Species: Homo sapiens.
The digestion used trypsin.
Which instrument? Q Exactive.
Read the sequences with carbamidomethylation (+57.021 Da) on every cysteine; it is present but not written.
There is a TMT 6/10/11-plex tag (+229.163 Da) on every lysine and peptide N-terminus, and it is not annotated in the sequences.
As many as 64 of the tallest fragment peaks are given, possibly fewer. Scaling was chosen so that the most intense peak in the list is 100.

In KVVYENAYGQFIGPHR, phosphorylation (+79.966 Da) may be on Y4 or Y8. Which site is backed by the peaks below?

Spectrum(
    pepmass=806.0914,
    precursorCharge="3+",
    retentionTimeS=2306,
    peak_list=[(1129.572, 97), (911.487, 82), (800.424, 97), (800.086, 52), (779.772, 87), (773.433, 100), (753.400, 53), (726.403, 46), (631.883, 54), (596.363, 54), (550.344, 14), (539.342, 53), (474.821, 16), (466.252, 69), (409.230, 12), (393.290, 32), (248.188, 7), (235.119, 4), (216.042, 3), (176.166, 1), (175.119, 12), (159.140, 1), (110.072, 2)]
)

The site of modification is Y8; the peptide is KVVYENAY[Phospho]GQFIGPHR. Evidence: b5++ at 539.342, b6++ at 596.363 and b7++ at 631.883. Fits Y8. Does not fit Y4.

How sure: 99%
Fragment assignments: 110.072 is immonium H, 175.119 is y1, 216.042 is immonium Y(ph), 235.119 is PH internal, 393.290 is b3++, 409.230 is y3, 466.252 is y4, 474.821 is b4++, 539.342 is b5++, 596.363 is b6++, 631.883 is b7++, 726.403 is y6, 753.400 is b8++, 773.433 is p-H3PO4+++, 800.086 is p-H2O+++, 800.424 is p-NH3+++, 911.487 is y8